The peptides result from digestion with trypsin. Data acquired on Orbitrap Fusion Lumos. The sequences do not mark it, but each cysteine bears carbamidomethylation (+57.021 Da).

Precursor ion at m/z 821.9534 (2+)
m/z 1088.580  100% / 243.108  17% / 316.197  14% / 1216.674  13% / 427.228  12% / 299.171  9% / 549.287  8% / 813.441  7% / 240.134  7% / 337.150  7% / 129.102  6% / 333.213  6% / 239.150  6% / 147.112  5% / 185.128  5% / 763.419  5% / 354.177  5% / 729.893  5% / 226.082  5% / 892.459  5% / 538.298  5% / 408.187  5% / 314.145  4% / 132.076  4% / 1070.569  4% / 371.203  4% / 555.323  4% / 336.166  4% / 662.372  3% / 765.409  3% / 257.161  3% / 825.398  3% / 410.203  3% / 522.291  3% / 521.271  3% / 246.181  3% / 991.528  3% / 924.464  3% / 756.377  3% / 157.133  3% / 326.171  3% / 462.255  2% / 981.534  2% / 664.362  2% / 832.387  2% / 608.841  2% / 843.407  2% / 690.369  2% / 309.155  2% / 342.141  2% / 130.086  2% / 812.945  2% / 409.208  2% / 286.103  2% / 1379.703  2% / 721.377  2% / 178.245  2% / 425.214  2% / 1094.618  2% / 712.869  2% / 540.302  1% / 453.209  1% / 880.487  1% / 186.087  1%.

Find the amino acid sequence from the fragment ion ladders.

The 2+ precursor at m/z 821.9534 corresponds to a neutral mass of 1641.892 Da.

Here is the y series, read from the C-terminus and starting from water plus a proton (19.018):
y1 147.112: +128.094 = K
y2 246.181: +99.069 = V
y3 333.213: +87.032 = S
y4 462.255: +129.042 = E
y5 549.287: +87.032 = S
y6 662.372: +113.085 = L/I
y7 763.419: +101.047 = T
y8 892.459: +129.040 = E
y9 991.528: +99.069 = V
y10 1088.580: +97.052 = P
y11 1216.674: +128.094 = K
From the last y ion to the whole peptide (MH+): 426.23 = a gap that this step does not resolve

From a start of one proton (1.007), the b ions read from the N-terminal end:
b2 185.128: +184.121 = a gap, perhaps A + L/I
b3 299.171: +114.043 = N
b4 427.228: +128.057 = Q
b5 555.323: +128.095 = K
b? 880.487: +325.164 = a gap that this step does not resolve
b? 981.534: +101.047 = T
b? 1094.618: +113.084 = L/I

Result: <184.121>NQKPVETLSESVK, incomplete where a mass is shown. Leu and Ile weigh the same, so both are written L.

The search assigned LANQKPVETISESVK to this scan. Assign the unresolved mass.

LA accounts for the 184.121 gap (calc. 184.121).
Its calculated mass is 1641.894 Da, and the precursor gives 1641.892.

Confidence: 0.99
Matched peaks: 129.10 -> y1-H2O; 130.09 -> y1-NH3; 147.11 -> y1; 157.13 -> a2; 185.13 -> b2; 186.09 -> int. AN; 243.11 -> int. NQ; 246.18 -> y2; 257.16 -> int. QK; 299.17 -> b3; 314.15 -> int. ANQ; 326.17 -> int. PVE; 333.21 -> y3; 371.20 -> int. NQK; 410.20 -> b4-NH3; 427.23 -> b4; 462.26 -> y4; 538.30 -> b5-NH3; 540.30 -> int. PVETI; 549.29 -> y5; 555.32 -> b5; 608.84 -> y11++; 662.37 -> y6; 664.36 -> y12-NH3++; 721.38 -> y13-NH3++; 729.89 -> y13++; 763.42 -> y7; 765.41 -> y14++; 812.95 -> precursor-H2O++; 813.44 -> precursor-NH3++; 880.49 -> b8; 892.46 -> y8; 981.53 -> b9; 991.53 -> y9; 1070.57 -> y10-H2O; 1088.58 -> y10; 1094.62 -> b10; 1216.67 -> y11; 1379.70 -> b13-H2O